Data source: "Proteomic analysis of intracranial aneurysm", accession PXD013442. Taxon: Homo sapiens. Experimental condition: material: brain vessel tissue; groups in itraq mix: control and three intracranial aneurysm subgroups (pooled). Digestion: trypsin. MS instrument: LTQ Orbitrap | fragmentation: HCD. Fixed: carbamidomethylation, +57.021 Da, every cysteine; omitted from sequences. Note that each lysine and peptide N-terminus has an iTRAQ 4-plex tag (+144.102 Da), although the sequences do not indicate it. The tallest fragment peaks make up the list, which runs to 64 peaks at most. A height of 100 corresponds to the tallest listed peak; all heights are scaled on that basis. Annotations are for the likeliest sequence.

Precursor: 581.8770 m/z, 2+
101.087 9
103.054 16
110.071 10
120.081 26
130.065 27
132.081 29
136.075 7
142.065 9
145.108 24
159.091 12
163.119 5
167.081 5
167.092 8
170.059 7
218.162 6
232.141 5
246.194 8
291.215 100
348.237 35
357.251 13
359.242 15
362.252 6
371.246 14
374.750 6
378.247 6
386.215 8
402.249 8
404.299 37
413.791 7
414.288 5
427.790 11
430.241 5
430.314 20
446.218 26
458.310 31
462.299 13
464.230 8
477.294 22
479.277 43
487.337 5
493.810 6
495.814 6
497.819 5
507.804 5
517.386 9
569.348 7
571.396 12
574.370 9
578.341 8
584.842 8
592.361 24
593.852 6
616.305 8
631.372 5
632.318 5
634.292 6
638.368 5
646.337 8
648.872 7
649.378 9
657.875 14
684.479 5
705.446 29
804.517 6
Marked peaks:
291.215  y1
348.237  y2
479.277  y3
592.361  y4
705.446  y5
804.517  y6
359.242  b2
458.310  b3
571.396  b4
684.479  b5
218.162  a1
430.314  a3
145.108  tag ion
Leading candidate: TLVLLMGK
Probability correct: 0.99
Also possible: -
Theoretical neutral mass: 1161.7399 Da; Explained intensity: 40%; Bonds covered: 6 of 7; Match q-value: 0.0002; Taxon: Homo sapiens; Residues whose order the peaks leave open: T1-L2